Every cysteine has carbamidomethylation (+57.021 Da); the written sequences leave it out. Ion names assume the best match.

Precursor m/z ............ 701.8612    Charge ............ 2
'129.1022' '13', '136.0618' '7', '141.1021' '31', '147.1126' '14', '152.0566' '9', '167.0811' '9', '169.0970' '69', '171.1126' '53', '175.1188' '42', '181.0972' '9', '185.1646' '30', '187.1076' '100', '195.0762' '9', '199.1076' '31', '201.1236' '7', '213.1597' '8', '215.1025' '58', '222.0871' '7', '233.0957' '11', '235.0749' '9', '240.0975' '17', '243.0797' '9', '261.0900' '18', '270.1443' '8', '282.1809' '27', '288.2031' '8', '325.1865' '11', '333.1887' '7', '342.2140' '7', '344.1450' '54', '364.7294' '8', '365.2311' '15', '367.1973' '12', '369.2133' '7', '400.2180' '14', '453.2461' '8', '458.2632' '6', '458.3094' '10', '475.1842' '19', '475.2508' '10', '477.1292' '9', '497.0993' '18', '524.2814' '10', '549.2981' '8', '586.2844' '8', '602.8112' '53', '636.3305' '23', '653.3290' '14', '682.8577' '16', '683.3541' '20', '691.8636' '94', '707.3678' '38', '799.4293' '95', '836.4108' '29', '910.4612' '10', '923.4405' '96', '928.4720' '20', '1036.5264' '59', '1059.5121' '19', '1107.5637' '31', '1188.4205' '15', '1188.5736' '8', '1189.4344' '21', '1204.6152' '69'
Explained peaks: 171.1126 = a2 | 175.1188 = y1 | 181.0972 = b2-H2O | 199.1076 = b2 | 270.1443 = int TPA | 282.1809 = int PAL | 288.2031 = y2 | 367.1973 = b4 | 369.2133 = int PALS | 549.2981 = y5 | 602.8112 = y12++ | 636.3305 = y6 | 653.3290 = y13++ | 707.3678 = y7 | 836.4108 = y8 | 923.4405 = y9 | 1036.5264 = y10 | 1107.5637 = y11 | 1204.6152 = y12
Proposed sequence: PTPALSEASSSSIR
Assignment confidence: 99%
Precursor error: -1.5 ppm | Matched intensity: 39% | Bonds covered: 11 of 13 | Protein's organism: Homo sapiens | Observed mass: 1401.708 Da

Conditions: The origin of the sample is Homo sapiens. Conditions of this sample: strain: MOLM-14; material: cells; genotype: NRAS G12C; extract: multiplexed kinase inhibitor bead enrichment. Protein cleavage by trypsin. Recorded with HCD fragmentation (instrument: Q Exactive HF).